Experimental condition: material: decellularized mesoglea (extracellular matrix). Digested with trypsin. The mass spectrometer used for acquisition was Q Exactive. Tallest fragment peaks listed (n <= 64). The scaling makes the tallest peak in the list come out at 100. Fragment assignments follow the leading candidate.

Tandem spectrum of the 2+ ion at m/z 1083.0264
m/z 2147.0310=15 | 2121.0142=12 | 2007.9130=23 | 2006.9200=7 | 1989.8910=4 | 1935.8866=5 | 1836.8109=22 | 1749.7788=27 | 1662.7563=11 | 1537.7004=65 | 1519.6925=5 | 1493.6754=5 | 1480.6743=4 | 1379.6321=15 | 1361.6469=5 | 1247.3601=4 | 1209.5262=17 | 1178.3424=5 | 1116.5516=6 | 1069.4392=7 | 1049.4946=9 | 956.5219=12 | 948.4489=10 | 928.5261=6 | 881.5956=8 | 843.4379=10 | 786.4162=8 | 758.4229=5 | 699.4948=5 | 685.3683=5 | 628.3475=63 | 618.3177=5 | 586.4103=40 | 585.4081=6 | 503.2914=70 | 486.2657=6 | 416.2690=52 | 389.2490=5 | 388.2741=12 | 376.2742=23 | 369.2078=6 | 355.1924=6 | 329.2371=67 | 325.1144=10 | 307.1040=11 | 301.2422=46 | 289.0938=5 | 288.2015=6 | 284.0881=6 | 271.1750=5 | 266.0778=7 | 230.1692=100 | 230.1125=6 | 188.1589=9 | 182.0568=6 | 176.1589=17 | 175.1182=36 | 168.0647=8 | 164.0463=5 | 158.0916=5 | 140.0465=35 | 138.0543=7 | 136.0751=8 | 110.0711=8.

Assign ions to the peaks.
175.1182	y1
288.2015	y2
389.2490	y3
503.2914	y4
618.3177	y5
948.4489	y8
1049.4946	y9
1209.5262	y10
1379.6321	y12
1480.6743	y13
1537.7004	y14
1749.7788	y16
1836.8109	y17
329.2371	b1
416.2690	b2
628.3475	b4
685.3683	b5
786.4162	b6
843.4379	b7
956.5219	b8
1116.5516	b9
1361.6469	b12
1662.7563	b14
158.0916	y1-NH3
271.1750	y2-NH3
486.2657	y4-NH3
1519.6925	y14-H2O
301.2422	a1
388.2741	a2
758.4229	a6
928.5261	a8
230.1692	whole tag

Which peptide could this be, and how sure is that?
[TMT6plex]-VSPDGTGIC[Carbamidomethyl]TGSWDNTLR
Certainty: very strong

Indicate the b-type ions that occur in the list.
b1, b2, b4, b5, b6, b7, b8, b9, b12 and b14.